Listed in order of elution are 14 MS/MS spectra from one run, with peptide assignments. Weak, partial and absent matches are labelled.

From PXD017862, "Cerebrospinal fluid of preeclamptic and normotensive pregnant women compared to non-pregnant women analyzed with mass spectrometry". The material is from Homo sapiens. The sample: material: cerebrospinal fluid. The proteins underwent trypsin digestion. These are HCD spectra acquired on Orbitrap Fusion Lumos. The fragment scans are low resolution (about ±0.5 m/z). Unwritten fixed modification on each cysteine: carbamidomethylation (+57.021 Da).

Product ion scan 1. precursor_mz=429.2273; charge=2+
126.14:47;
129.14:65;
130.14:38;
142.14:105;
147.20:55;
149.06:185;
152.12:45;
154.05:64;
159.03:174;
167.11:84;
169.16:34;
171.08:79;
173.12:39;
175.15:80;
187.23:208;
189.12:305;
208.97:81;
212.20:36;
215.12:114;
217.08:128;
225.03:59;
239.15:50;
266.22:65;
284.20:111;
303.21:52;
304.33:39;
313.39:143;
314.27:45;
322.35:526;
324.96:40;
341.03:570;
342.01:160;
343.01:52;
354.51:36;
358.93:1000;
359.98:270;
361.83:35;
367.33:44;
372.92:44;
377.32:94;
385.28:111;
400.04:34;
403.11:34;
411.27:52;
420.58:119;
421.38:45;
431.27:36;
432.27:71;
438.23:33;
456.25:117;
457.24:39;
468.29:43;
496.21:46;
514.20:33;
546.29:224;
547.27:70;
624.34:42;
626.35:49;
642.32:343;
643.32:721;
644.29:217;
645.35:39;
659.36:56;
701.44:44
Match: LTPNQ(deam)QR, probability 65%; alternatively LTPNQQ(deam)R, probability 25%; alternatively LTPN(deam)QQR, probability 10%
These differ only in where the modification sits.
Protein match: Neural cell adhesion molecule 1 (NCAM1, P13591)
Taxon: Homo sapiens
Labelled peaks, assuming the first: y1 175.15, a2 187.23, b2 215.12, a3 284.20, y2 303.21, y5^2+ 322.35, p-18^2+ 420.58, y3 432.27, y4 546.29, y4 M+1 547.27, y5-17 626.35, y5 643.32, y5 M+1 644.29

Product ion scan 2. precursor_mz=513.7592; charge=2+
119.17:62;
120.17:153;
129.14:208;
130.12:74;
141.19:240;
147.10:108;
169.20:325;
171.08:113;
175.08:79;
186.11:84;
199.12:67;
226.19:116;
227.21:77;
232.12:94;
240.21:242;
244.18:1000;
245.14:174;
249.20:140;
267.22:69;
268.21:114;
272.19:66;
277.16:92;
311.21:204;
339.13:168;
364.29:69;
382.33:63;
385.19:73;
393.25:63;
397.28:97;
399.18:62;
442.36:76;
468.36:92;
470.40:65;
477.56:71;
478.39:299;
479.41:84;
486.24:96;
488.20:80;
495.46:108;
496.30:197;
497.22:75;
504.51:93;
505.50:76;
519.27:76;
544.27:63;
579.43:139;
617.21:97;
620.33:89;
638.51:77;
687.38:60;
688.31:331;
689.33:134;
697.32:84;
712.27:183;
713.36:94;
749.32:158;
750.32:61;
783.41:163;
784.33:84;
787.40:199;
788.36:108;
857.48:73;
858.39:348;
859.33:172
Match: APAVAEEN(deam)PK, probability 98%
Modified residues: deamidation on N8
Elemental formula: C44H71N11O17
Theoretical neutral mass: 1025.5029 Da
Cleavages seen: 8 of 9
Protein match: Insulin-like growth factor-binding protein 6 (IGFBP6, P24592)
Taxon: Homo sapiens
Order not fixed by the main ion series: E7-N8
Labelled peaks: y1-18 129.14, a2 141.19, y1 147.10, b2 169.20, y2-18 226.19, b3 240.21, y2 244.18, a4 311.21, b4 339.13, a5 382.33, b5-17 393.25, y9^2+ 478.39, y4 488.20, y5 617.21, y6 688.31, y6 M+1 689.33, b8 783.41, b8 M+1 784.33, y7 787.40, y7 M+1 788.36, y8 858.39, y8 M+1 859.33

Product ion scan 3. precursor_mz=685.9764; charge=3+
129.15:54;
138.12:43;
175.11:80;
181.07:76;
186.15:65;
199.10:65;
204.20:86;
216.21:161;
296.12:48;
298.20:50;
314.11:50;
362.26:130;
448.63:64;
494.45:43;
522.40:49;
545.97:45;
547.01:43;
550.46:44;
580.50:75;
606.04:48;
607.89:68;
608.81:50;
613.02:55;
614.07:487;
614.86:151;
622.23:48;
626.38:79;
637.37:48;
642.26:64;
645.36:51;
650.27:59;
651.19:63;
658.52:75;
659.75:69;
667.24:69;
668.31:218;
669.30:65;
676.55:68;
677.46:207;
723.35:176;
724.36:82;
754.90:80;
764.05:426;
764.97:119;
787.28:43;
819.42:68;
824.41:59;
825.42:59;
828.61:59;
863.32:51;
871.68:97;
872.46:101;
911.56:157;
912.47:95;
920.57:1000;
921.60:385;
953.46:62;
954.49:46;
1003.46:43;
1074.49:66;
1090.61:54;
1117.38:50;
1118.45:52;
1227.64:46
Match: SQPSQ(deam)PSDHHETPPAAPDR selected as M+1, probability 90%
Modified residues: deamidation on Q5
Elemental formula: C85H127N27O33
Theoretical neutral mass: 2053.9090 Da
Cleavages seen: 8 of 18
Protein match: Neural cell adhesion molecule L1-like protein (CHL1, O00533)
Taxon: Homo sapiens
Order not fixed by the main ion series: S1-Q2, S4-D8, P13-D18
Labelled peaks: y1 175.11, b2-17 199.10, b2 216.21, b3-17 296.12, y7^2+ 362.26, y10^2+ 545.97, y17^3+ or y11^2+ 614.07, y7 723.35, y7 M+1 724.36, y14^2+ or b14^2+ 764.05, y8 824.41, y16^2+ 871.68, y17-18^2+ 911.56, y17^2+ 920.57, y9 953.46, y9 M+1 954.49, y10 1090.61, y11 1227.64

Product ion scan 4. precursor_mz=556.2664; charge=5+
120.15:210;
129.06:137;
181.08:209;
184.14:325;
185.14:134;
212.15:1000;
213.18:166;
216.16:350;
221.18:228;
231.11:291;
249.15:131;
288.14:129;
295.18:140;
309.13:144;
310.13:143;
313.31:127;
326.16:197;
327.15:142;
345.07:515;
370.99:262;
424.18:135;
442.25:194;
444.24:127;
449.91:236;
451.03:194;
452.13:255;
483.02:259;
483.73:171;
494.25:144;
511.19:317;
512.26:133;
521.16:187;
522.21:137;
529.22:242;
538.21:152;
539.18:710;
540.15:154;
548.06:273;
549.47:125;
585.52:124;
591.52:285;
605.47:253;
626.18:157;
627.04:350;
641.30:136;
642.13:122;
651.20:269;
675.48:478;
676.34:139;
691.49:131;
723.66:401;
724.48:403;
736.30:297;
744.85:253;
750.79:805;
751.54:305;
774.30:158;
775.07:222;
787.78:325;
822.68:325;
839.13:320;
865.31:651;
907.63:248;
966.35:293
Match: SQPSQPSDHHETPPAAPDRN(deam)PQNIR, probability 55%; alternatively SQPSQPSDHHETPPAAPDRNPQN(deam)IR, probability 15%; alternatively SQPSQPSDHHETPPAAPDRNPQ(deam)NIR, probability 15%
These differ only in where the modification sits.
Protein match: Neural cell adhesion molecule L1-like protein (CHL1, O00533)
Taxon: Homo sapiens
Labelled peaks, assuming the first: b2 216.16, y2 288.14, b3-18 295.18, b3 or b6^2+ 313.31, y7^2+ 449.91, b9^2+ or y13^3+ 483.02, y10^2+ 591.52, y16^3+ 605.47, y11^2+ or y5 627.04, y17^3+ 651.20, y12^2+ 675.48, y13^2+ 723.66, y20^3+ 750.79, y14^2+ 774.30, y22^3+ 822.68, y15^2+ 839.13, y16^2+ 907.63

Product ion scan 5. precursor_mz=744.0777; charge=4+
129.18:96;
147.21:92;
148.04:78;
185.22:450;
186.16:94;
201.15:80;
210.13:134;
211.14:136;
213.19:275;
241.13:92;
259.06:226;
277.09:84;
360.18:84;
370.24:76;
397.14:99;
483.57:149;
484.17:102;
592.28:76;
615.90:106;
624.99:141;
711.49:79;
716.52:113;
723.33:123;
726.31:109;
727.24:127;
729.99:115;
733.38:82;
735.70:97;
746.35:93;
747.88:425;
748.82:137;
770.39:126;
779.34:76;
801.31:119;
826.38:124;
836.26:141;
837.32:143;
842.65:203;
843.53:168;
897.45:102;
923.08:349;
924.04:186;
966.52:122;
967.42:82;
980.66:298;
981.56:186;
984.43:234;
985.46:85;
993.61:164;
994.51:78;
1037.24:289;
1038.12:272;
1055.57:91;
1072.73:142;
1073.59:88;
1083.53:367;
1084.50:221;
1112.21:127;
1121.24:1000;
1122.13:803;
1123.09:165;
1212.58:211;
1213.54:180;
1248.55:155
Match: unassigned

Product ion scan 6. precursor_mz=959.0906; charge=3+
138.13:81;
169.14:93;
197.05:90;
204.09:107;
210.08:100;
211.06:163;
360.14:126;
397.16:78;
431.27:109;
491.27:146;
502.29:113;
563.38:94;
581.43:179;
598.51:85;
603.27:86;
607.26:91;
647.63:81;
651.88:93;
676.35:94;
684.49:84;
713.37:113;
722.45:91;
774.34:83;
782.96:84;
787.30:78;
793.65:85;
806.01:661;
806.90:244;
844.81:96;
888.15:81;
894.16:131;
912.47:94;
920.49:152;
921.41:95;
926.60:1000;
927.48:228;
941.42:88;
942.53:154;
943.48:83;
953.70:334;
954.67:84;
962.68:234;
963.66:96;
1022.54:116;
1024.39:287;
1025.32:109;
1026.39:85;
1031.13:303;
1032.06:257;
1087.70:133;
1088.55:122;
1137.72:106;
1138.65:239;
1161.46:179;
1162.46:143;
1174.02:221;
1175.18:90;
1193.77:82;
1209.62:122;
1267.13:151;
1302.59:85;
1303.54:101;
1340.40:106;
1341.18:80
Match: VPFDAATLHTSTAMAAQ(deam)HGMDDDGTGQ(deam)K, probability 65%; alternatively other, probability 35%
Labelled peaks: a2 169.14, b2 197.05, a4 431.27, y5 491.27, a5 502.29, y11^2+ 581.43, b14^2+ 722.45, a8 787.30, b16^2+ 793.65, y25^3+ 844.81, b18^2+ 926.60, y19^2+ 962.68, y10 1024.39, y10 M+1 1025.32, y20^2+ 1031.13, y21^2+ 1087.70, y11 1161.46, y11 M+1 1162.46, y26^2+ 1340.40

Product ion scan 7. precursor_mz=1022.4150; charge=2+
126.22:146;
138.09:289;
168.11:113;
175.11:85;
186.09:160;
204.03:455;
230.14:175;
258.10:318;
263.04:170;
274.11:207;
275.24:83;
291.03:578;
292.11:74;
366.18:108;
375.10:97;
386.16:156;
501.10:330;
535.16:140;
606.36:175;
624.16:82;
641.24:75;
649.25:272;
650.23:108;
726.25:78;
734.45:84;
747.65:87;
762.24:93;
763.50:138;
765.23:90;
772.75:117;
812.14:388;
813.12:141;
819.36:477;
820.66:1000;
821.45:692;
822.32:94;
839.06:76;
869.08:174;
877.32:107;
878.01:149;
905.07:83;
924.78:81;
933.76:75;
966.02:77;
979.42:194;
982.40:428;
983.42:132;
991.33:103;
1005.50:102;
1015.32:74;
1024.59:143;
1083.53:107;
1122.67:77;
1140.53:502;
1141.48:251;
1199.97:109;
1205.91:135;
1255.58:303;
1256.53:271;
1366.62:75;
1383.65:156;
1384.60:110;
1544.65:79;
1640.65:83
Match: none found

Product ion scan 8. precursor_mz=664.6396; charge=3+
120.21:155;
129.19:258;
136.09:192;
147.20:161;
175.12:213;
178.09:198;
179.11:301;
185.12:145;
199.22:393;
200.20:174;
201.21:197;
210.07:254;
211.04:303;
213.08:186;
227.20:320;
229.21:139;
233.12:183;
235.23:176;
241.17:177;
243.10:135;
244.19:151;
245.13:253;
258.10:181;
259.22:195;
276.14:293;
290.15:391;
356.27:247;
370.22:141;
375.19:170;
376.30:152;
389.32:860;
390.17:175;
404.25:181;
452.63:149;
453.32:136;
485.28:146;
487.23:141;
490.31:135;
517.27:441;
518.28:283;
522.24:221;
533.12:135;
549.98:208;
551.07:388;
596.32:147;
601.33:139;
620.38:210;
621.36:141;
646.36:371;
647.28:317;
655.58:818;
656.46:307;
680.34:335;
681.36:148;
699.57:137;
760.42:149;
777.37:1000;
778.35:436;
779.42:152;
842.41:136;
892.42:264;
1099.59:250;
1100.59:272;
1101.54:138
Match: IIEVEEEQ(deam)EDPYLNDR, probability 40%; alternatively other, probability 60%
Labelled peaks: imm(Y) 136.09, y1 175.12, a2 199.22, b2 227.20, y4^2+ 259.22, y2 290.15, b3 356.27, y6^2+ 389.32, y3 404.25, y4 517.27, b9^2+ 551.07, y5 680.34, y5 M+1 681.36, y12-18^2+ or y6-17 760.42, y6 777.37, y6 M+1 778.35, b7 842.41, y7 892.42, b9 1100.59, b9 M+1 1101.54

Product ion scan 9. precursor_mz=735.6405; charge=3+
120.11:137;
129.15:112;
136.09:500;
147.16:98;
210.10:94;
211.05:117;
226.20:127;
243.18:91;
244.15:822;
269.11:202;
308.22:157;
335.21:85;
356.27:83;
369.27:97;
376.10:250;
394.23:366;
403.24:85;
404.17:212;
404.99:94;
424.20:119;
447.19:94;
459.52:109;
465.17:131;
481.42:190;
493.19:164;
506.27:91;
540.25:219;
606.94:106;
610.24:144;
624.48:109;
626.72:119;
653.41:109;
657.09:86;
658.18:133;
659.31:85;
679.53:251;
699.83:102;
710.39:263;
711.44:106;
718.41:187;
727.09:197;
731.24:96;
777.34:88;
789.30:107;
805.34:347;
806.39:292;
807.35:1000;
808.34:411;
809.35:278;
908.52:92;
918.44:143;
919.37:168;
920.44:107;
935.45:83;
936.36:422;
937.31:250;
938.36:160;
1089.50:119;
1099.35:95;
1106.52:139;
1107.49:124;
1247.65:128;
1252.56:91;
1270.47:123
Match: no confident match

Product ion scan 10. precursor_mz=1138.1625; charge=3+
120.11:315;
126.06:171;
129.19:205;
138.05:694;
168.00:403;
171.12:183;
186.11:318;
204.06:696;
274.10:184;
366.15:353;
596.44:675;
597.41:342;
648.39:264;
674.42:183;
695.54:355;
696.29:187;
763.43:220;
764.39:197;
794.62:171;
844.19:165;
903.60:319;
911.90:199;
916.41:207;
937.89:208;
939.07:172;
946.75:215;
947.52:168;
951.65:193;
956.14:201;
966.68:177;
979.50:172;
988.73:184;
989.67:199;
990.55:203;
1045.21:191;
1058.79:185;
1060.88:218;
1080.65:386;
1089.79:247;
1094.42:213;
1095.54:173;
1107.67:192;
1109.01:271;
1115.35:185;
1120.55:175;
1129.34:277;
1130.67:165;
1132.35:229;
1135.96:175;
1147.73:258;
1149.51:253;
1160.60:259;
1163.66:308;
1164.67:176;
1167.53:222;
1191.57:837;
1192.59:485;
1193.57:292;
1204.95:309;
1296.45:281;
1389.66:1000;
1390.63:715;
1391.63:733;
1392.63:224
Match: YSFLHDSQ(deam)TSFCFSDSIPTPSNMEETQQK, probability 80%; alternatively other, probability 20%
Labelled peaks: imm(F) 120.11, y1-18 129.19, y2^2+ 138.05, y10^2+ 596.44, b5 648.39, y12^2+ 695.54, b6 763.43, b15-18^2+ 903.60, b16^2+ 956.14, b8 979.50, y8-17 990.55, b18^2+ 1060.88, b9 1080.65, y9 1094.42, y9 M+1 1095.54, p-18^3+ 1132.35, b10-18 1149.51, b10 1167.53, y10 1191.57, y10 M+1 1192.59, y12 1389.66

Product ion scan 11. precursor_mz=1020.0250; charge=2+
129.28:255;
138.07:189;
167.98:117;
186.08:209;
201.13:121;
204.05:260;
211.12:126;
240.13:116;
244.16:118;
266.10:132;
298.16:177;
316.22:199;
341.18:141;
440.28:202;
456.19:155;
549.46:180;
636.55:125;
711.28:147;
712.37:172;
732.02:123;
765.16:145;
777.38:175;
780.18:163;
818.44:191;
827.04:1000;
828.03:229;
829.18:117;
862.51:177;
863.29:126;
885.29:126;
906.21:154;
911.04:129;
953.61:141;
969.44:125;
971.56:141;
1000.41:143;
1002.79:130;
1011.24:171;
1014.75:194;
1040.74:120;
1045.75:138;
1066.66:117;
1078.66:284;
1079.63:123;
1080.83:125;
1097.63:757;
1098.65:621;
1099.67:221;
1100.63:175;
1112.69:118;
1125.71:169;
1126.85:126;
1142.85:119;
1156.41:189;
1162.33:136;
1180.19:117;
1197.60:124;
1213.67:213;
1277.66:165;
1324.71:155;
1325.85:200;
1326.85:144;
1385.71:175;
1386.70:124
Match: IDSAPGLGDFLQLHIEQ(deam)GK, probability 70%; alternatively IDSAPGLGDFLQ(deam)LHIEQGK, probability 20%
These differ only in where the modification sits.
Protein match: Neurexin-3 (NRXN3, Q9Y4C0)
Taxon: Homo sapiens
Labelled peaks, assuming the first: y2-18 186.08, a2 201.13, y2 204.05, b2-18 211.12, b3-18 298.16, b3 316.22, a5 456.19, b8 711.28, y6 712.37, y15^2+ 827.04, y16^2+ 862.51, y17^2+ 906.21, y8 953.61, p-18^2+ 1011.24, y9 1066.66, b12-17 1197.60, y10 1213.67, y12 1385.71, y12 M+1 1386.70

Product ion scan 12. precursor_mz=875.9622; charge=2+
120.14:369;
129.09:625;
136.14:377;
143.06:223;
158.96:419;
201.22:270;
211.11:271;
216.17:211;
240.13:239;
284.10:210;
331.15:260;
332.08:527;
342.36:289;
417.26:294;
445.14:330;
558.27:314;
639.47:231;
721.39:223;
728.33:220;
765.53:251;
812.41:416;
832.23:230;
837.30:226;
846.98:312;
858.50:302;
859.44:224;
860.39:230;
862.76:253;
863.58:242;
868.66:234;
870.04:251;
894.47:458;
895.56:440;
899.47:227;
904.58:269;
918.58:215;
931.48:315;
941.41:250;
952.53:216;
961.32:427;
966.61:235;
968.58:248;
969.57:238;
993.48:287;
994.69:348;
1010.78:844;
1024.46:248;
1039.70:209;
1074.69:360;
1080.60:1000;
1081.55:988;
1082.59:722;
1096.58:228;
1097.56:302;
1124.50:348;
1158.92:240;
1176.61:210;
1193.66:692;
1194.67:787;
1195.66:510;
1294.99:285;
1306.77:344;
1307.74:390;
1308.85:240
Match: SQ(deam)DILLSVENTVIYR, probability 90%
Modified residues: deamidation on Q2
Elemental formula: C77H127N19O27
Theoretical neutral mass: 1749.9149 Da
Cleavages seen: 7 of 14
Protein match: Vitamin K-dependent protein S (PROS1, P07225)
Taxon: Homo sapiens
Order not fixed by the main ion series: S1-D3, N10-R15
Labelled peaks: imm(Y) 136.14, b3 332.08, a4 417.26, b4 445.14, b5 558.27, y6 765.53, y7 894.47, b9-18 968.58, y8 993.48, y9 1080.60, y10-17 1176.61, y10 1193.66, y11 1306.77

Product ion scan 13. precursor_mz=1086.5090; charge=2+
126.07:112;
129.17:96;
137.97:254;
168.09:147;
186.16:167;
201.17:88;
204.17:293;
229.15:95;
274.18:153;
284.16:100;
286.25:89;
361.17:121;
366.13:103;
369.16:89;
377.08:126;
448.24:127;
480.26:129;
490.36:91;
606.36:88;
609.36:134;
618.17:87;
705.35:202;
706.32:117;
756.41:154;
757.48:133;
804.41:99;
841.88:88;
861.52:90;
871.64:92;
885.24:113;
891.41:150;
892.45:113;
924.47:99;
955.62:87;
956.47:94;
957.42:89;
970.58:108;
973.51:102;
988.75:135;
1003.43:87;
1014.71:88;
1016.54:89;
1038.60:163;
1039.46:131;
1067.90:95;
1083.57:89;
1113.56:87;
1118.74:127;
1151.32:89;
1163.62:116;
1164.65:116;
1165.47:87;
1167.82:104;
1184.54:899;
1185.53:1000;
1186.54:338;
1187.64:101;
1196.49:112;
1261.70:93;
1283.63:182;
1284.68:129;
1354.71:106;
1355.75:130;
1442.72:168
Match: GILSCEASAVPMAEFQ(deam)WFK, probability 99%
Modified residues: deamidation on Q16
Elemental formula: C99H146N22O29S2
Theoretical neutral mass: 2171.0067 Da
Cleavages seen: 8 of 18
Protein match: Opioid-binding protein/cell adhesion molecule (OPCML, Q14982)
Taxon: Homo sapiens
Order not fixed by the main ion series: G1-L3, S4-S8, P11-M12, A13-E14, W17-K19
Labelled peaks: y1-18 129.17, b3 284.16, y3 480.26, y4 609.36, y5 756.41, y7 956.47, b10-18 970.58, y9 1184.54, y10 1283.63, y10 M+1 1284.68, y11 1354.71

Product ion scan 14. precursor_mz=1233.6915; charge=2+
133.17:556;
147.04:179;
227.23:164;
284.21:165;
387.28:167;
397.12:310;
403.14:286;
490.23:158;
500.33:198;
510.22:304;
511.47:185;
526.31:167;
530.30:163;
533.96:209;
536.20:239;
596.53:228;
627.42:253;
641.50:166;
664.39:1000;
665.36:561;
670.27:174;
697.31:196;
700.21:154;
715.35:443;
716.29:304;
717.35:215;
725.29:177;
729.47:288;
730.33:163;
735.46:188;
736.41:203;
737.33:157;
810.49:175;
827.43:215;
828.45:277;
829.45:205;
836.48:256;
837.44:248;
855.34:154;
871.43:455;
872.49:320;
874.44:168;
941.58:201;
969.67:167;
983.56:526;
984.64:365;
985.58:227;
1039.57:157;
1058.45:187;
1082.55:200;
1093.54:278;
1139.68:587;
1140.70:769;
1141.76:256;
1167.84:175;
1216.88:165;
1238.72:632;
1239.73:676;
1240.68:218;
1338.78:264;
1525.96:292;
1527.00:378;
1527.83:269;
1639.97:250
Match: ADSQ(deam)AQLLLSTVVGVFTAPGLHLK, probability 80%; alternatively ADSQAQ(deam)LLLSTVVGVFTAPGLHLK, probability 5%; alternatively other, probability 15%
These differ only in where the modification sits.
Protein match: Angiotensinogen (AGT, P01019)
Taxon: Homo sapiens
Labelled peaks, assuming the first: y1 147.04, y3 397.12, b4 403.14, y4 510.22, y6 664.39, y6 M+1 665.36, b7-18 697.31, b7 715.35, y7 735.46, b8-18 810.49, b8 828.45, y8 836.48, b9 941.58, y9 983.56, y9 M+1 984.64, y10 1082.55, y11 1139.68, y22^2+ 1140.70, y12 1238.72, y15 1525.96